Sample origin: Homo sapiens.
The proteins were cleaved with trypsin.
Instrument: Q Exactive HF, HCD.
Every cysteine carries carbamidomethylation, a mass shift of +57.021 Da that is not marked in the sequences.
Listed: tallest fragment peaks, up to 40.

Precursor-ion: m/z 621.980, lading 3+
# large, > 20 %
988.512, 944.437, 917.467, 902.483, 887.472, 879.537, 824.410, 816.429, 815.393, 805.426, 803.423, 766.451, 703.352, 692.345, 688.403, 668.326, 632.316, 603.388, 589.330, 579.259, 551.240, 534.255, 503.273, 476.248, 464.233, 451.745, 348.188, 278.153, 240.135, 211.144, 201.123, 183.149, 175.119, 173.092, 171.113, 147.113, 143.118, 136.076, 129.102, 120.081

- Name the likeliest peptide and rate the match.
  EAVEKEFEPLLN[+0.9840]WMK, confident, 99%

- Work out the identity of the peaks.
  147.11 -> y1, 278.15 -> y2, 464.23 -> y3, 579.26 -> y4, 692.35 -> y5, 805.43 -> y6, 902.48 -> y7, 451.75 -> y7++, 129.10 -> y1-H2O, 668.33 -> b6-H2O, 815.39 -> b7-H2O, 944.44 -> b8-H2O, 173.09 -> a2, 534.26 -> int(EKEF), 120.08 -> imm F

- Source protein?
  Endoplasmin (HSP90B1, P14625), residues 609 to 623.

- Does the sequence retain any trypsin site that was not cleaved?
  Cleavage did not occur after K5; the total is 1.

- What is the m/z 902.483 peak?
  m/z 902.483 is assigned as y7, that is, the last 7 residues (PLLNWMK), charge 1+.